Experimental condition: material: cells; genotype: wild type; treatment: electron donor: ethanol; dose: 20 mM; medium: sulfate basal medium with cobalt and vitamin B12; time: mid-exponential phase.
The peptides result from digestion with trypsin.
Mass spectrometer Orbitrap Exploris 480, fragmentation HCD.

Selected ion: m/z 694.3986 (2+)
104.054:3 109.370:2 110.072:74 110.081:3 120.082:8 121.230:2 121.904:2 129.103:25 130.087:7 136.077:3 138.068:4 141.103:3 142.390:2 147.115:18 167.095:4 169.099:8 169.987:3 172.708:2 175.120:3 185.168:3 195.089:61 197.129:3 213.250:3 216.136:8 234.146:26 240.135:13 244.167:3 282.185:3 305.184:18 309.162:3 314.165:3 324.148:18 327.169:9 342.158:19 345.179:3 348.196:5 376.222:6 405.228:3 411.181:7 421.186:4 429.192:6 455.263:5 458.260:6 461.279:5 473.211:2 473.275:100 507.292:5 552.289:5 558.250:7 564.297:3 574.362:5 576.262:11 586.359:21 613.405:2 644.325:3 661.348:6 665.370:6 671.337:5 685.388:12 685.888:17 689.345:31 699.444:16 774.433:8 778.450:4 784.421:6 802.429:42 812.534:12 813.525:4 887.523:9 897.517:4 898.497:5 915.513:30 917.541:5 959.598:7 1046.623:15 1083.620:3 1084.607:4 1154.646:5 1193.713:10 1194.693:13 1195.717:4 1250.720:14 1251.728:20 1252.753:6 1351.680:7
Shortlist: {"HGFSFIILPAASK": "confident, 99%"}
Elemental formula: C67H102N16O16
Precursor mass error: +12.0 ppm
Bonds covered: 12 of 12
From protein: Uncharacterized protein (C3Y92_01315, A0A4P6HLI5)
Residues the ladder does not order: none
Identified fragments:
110.072 imm H
120.082 imm F
129.103 y1-H2O
130.087 y1-NH3
141.103 internal PA-CO
147.115 y1
167.095 a2
169.099 internal PA
195.089 b2
216.136 y2-H2O
234.146 y2
240.135 internal PAA
282.185 internal LPA
305.184 y3
314.165 a3
324.148 b3-H2O
327.169 internal PAAS
342.158 b3
345.179 b6 2+
348.196 internal SFI
376.222 y4
411.181 b4-H2O
429.192 b4
455.263 y5-H2O
458.260 b8 2+
461.279 internal SFII
473.275 y5
558.250 b5-H2O
576.262 b5
586.359 y6
661.348 a6
671.337 b6-H2O
685.388 p-H2O 2+
685.888 p-NH3 2+
689.345 b6
699.444 y7
774.433 a7
784.421 b7-H2O
802.429 b7
812.534 y8
887.523 a8
915.513 b8
959.598 y9
1046.623 y10
1083.620 b10
1154.646 b11
1193.713 y11
1250.720 y12
1251.728 y12 isotope